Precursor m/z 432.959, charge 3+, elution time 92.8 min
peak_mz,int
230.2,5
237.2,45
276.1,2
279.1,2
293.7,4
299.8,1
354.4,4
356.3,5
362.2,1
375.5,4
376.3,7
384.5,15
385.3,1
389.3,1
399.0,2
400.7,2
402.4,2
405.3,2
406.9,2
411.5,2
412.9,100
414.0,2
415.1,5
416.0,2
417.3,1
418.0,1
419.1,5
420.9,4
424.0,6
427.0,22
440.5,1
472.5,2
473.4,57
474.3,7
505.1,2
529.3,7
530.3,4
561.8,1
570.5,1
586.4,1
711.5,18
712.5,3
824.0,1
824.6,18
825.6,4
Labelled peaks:
412.9  b6++
473.4  y2+
237.2  y2++
427.0  precursor-H2O+++
824.6  b6+
711.5  b5+
474.3  y2+ M+1
376.3  y1+
356.3  b5++
293.7  y3++
825.6  b6+ M+1
712.5  b5+ M+1
Likeliest peptide: [TMT6plex]-GLTPLLPK[TMT6plex], 0.99
Formula: C56[13C]8H111N11[15N]2O14; Cleavages seen: 3 of 7

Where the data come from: The sample analysed here came from Homo sapiens. The protease here was trypsin. Mass spectrometer: Orbitrap Fusion Lumos. Fragmentation method: CID. MS2 resolution: low (0.5 m/z tolerance).